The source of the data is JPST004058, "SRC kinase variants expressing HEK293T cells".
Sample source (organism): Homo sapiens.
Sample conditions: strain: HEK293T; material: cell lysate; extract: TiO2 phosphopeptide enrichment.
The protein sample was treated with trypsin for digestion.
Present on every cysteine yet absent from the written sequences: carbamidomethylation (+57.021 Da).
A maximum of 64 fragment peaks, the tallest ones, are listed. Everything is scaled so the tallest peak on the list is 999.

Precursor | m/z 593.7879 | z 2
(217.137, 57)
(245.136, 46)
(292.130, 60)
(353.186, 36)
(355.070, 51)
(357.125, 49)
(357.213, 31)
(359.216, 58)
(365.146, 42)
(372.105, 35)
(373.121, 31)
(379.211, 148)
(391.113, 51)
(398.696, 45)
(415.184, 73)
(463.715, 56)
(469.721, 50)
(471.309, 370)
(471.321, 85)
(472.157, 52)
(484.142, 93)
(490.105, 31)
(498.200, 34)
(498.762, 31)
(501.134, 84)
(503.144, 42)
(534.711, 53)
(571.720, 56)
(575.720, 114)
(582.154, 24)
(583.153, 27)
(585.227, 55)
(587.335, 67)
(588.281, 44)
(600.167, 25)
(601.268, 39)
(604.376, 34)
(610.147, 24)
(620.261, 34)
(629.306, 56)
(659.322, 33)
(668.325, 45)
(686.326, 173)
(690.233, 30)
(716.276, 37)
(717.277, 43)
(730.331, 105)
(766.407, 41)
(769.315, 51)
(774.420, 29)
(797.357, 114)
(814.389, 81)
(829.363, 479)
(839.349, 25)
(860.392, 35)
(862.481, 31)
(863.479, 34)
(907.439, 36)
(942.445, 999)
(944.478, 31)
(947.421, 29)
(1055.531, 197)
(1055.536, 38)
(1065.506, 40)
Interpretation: MLIY[+79.9663]DPAKR
Match probability: 99%
Not ruled out: nothing close
Modifications: phosphorylation on Y4
Calculated mass: 1185.5617 Da
Bond coverage: 4 of 8
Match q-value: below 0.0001
Source protein: Cyclin-dependent kinase 1 (CDK1, P06493)
Location: 267-275
Taxon: Homo sapiens
Neutral mass: 1185.561 Da
What each peak is: 217.14 is a2 | 245.14 is b2 | 357.13 is internal-IY[+79.9663] | 415.18 is y6++ | 471.31 is y4 | 716.28 is b5 | 829.36 is y6 | 942.45 is y7 | 1055.53 is y8